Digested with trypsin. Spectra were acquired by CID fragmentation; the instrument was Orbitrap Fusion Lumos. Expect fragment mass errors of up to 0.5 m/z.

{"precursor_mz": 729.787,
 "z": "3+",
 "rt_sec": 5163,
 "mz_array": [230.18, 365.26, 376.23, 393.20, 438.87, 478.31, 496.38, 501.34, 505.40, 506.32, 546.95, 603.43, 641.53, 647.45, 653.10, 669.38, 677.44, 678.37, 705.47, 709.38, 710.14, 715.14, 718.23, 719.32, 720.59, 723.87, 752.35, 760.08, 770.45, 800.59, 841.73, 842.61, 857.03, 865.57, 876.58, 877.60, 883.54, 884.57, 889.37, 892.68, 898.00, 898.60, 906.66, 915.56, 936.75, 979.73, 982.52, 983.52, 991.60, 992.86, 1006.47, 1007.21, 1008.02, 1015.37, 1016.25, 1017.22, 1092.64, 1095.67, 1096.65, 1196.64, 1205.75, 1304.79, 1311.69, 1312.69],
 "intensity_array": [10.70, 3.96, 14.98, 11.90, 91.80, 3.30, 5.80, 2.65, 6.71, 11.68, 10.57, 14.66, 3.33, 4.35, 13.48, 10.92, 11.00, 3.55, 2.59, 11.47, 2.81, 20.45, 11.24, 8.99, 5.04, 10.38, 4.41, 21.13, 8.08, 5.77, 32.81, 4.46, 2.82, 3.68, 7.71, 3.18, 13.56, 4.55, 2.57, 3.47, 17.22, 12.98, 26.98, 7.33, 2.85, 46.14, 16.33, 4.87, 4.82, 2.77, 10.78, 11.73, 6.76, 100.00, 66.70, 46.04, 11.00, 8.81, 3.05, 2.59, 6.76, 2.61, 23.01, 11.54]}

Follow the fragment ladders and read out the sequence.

Converting the precursor at m/z 729.787 (3+) to neutral mass gives 2186.339 Da.

The y ions, taken from the C-terminus, build up from water plus a proton (19.018):
y1 376.23: +357.21 = K(+229.16)
y ion 876.58: +500.35 = a gap, left open
y ion 991.60: +115.02 = D
y ion 1092.64: +101.04 = T
y ion 1205.75: +113.11 = L/I
y ion 1304.79: +99.04 = V
Difference between MH+ and the last y ion: 882.56 = a gap, left open

Start at 1.007 (a proton) and follow the b series from the N-terminus:
b1 393.20: +392.19 = Y with the terminal +229.16
b2 506.32: +113.12 = L/I
b3 669.38: +163.06 = Y
b4 770.45: +101.07 = T
b5 883.54: +113.09 = L/I
b6 982.52: +98.98 = V
b7 1095.67: +113.15 = L/I
b8 1196.64: +100.97 = T
b9 1311.69: +115.05 = D
MH+ less water exceeds the last b ion by 857.65, corresponding to a gap, left open

These singly charged ions give only part of the sequence: (tmt)-YLYTLVLTD[gap 500.35]K(tmt). Mass does not tell L from I, so L stands for either.

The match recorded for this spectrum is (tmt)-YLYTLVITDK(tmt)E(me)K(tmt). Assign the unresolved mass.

500.35 Da is K(tmt)E(me), whose residues add up to 500.316.
Total: 2186.317 Da calculated, 2186.339 Da from the precursor.

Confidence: good, 90%
Interpreted peaks: 365.26 a1, 376.23 y1, 393.20 b1, 438.87 y3++, 478.31 a2, 496.38 y4++, 501.34 y2-H2O, 506.32 b2, 546.95 y5++, 603.43 y6++, 647.45 b9-H2O++, 653.10 y7++, 669.38 b3, 709.38 y8++, 723.87 p-H2O+++, 752.35 b4-H2O, 760.08 y9++, 770.45 b4, 841.73 y10++, 865.57 b5-H2O, 876.58 y3, 877.60 y3 isotope, 883.54 b5, 884.57 b5 isotope, 906.66 b11++, 982.52 b6, 983.52 b6 isotope, 991.60 y4, 1092.64 y5, 1095.67 b7, 1096.65 b7 isotope, 1196.64 b8, 1205.75 y6, 1304.79 y7, 1311.69 b9, 1312.69 b9 isotope